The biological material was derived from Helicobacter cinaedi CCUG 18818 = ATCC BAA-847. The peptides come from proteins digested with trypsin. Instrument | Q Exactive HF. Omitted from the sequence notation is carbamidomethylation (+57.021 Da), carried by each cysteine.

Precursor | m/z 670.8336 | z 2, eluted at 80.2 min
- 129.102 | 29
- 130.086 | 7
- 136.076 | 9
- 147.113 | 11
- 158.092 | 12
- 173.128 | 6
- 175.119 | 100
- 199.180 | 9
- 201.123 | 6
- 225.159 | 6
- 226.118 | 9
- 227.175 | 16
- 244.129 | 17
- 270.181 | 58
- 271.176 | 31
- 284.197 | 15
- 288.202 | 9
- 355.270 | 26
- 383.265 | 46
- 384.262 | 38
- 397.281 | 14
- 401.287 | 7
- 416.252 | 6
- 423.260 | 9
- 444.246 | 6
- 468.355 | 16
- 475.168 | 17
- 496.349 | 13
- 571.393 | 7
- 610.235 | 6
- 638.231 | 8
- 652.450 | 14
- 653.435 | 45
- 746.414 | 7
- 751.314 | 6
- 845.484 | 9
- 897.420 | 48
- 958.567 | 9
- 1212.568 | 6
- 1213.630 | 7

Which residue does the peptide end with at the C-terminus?
Lysine, written K.

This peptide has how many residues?
The peptide has 11 residues.

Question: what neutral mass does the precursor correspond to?
1339.653 Da, which is the difference m/z − 1.00728 multiplied by 2.

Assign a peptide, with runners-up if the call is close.
KDTVPMMDYLK (confidence 0.99)

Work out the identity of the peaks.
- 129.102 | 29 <y1-H2O>
- 130.086 | 7 <y1-NH3>
- 136.076 | 9 <imm. Y>
- 147.113 | 11 <y1>
- 158.092 | 12 <?>
- 173.128 | 6 <?>
- 175.119 | 100 <?>
- 199.180 | 9 <?>
- 201.123 | 6 <?>
- 225.159 | 6 <?>
- 226.118 | 9 <b2-H2O>
- 227.175 | 16 <?>
- 244.129 | 17 <b2>
- 270.181 | 58 <?>
- 271.176 | 31 <?>
- 284.197 | 15 <?>
- 288.202 | 9 <?>
- 355.270 | 26 <?>
- 383.265 | 46 <?>
- 384.262 | 38 <?>
- 397.281 | 14 <?>
- 401.287 | 7 <?>
- 416.252 | 6 <a4>
- 423.260 | 9 <y3>
- 444.246 | 6 <b4>
- 468.355 | 16 <?>
- 475.168 | 17 <?>
- 496.349 | 13 <?>
- 571.393 | 7 <?>
- 610.235 | 6 <?>
- 638.231 | 8 <?>
- 652.450 | 14 <?>
- 653.435 | 45 <?>
- 746.414 | 7 <?>
- 751.314 | 6 <?>
- 845.484 | 9 <?>
- 897.420 | 48 <y7>
- 958.567 | 9 <?>
- 1212.568 | 6 <y10>
- 1213.630 | 7 <?>

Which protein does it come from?
DUF6815 domain-containing protein (HCBAA847_0066, A0AAI8MKN8), residues 24 to 34 (other genes whose proteins hold it: 1).

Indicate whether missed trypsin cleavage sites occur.
Missed sites: 1, after K1.

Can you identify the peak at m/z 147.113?
The signal at m/z 147.113 corresponds to y1, namely the last residue (K), charge 1+.